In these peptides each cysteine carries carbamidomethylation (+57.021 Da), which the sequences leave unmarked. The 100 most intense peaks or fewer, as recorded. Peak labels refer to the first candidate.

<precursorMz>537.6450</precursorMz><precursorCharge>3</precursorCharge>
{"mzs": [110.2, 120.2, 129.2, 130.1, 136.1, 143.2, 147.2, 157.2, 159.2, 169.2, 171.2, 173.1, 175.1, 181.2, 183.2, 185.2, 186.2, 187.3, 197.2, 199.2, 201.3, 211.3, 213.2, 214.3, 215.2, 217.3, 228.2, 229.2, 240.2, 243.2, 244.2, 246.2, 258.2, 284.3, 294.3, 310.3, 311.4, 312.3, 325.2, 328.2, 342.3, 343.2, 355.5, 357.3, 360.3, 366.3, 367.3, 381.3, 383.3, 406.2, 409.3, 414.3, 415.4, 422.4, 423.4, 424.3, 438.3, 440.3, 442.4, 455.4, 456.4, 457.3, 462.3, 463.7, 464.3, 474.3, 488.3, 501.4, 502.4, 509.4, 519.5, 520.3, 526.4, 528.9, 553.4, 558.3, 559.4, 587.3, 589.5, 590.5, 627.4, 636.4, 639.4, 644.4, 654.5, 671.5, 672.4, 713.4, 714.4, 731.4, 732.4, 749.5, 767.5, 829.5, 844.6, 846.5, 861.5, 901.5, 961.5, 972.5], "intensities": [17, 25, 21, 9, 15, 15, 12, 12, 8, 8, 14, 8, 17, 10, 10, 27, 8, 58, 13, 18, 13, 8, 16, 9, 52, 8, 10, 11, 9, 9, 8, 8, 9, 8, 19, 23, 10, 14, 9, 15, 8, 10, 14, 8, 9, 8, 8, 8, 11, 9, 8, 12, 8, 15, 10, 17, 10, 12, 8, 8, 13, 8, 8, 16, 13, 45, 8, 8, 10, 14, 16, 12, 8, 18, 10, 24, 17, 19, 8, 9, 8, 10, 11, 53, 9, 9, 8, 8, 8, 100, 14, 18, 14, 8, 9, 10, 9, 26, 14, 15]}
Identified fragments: 175.1 y(1) +R | 246.2 y(2) +A | 360.3 y(3) +N | 474.3 y(4) +N | 587.3 y(5) +L | 644.4 y(6) +G | 731.4 y(7) +S | 844.6 y(8) +L | 901.5 y(9) +G | 972.5 y(10) +A | 215.2 b(2) +TL | 328.2 b(3) +L | 526.4 b(5) +PT | 639.4 b(6) +I | 767.5 b(8) +AG | 157.2 y(1)-H2O | 228.2 y(2)-H2O | 342.3 y(3)-H2O | 343.2 y(3)-NH3 | 627.4 y(6)-NH3 | 713.4 y(7)-H2O | 442.4 y(9)-H2O++ | 310.3 b(3)-H2O | 749.5 b(8)-H2O | 187.3 a(2) | 732.4 y(7) isotope
Potential peptides: {"TLLPTIAGLSGLNNAR": "50%", "TLLPTIAGISGLNNAR": "50%"}
Observed mass: 1609.913 Da

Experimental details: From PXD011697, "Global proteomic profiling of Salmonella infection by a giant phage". Recorded for this sample: organism: Salmonella enterica serovar Typhimurium; material: cells; medium: M9CA medium with glucose. Digestion protease: trypsin. The instrument used was Orbitrap Fusion Lumos. Fragment m/z values are accurate only to about 0.5.